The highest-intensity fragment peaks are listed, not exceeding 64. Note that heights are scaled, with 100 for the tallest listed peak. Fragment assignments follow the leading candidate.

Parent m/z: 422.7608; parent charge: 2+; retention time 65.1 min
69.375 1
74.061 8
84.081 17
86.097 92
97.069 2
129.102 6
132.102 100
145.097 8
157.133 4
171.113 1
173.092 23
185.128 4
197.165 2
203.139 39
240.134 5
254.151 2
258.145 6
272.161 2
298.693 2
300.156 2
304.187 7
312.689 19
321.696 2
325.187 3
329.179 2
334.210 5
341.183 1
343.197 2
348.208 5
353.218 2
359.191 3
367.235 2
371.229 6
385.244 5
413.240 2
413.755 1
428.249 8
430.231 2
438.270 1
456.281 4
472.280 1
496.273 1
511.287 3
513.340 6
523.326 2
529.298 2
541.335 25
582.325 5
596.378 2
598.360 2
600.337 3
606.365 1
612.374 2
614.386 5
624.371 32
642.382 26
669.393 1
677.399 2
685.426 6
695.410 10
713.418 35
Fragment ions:
m/z 132.102: y1
m/z 203.139: y2
m/z 304.187: y3
m/z 258.145: b2
m/z 371.229: b3
m/z 428.249: b4
m/z 541.335: b5
m/z 642.382: b6
m/z 321.696: b6 2+
m/z 713.418: b7
m/z 185.128: y2-H2O
m/z 456.281: y5-H2O
m/z 240.134: b2-H2O
m/z 353.218: b3-H2O
m/z 523.326: b5-H2O
m/z 624.371: b6-H2O
m/z 312.689: b6-H2O 2+
m/z 695.410: b7-H2O
m/z 348.208: b7-H2O 2+
m/z 513.340: a5
m/z 614.386: a6
m/z 685.426: a7
m/z 413.755: precursor-H2O 2+
m/z 145.097: int TA-CO
m/z 171.113: int LG
m/z 173.092: int TA
m/z 254.151: int GIT-H2O
m/z 272.161: int GIT
m/z 300.156: int ELG
m/z 343.197: int GITA
m/z 385.244: int LGIT
m/z 413.240: int ELGI
m/z 74.061: imm(T)
m/z 84.081: imm(K-NH3)
m/z 86.097: imm(L/I)
Interpretation: KELGITAL, confident
Mods: none
Theoretical neutral mass: 843.5066 Da
Precursor mass error: +0.6 ppm
Explained intensity: 89%
Backbone bonds with an ion: 6 of 7
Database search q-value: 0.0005
From protein: Small ribosomal subunit protein uS11 (RPS14, P62263)
Protein positions: 86-93
Protein's organism: Homo sapiens
Precursor neutral mass: 843.507 Da

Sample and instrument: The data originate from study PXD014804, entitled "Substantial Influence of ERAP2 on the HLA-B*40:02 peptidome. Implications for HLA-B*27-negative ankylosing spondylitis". Taxonomy: Homo sapiens. Experimental condition: strain: HMy2.C1R transfected with HLA-B*40:02; material: B lymphoblastoid cells; extract: HLA class I-bound peptides (W6/32 immunoaffinity, acid elution). The analysis was done without digesting the sample with a protease. Mass spectrometer Q Exactive, fragmentation HCD.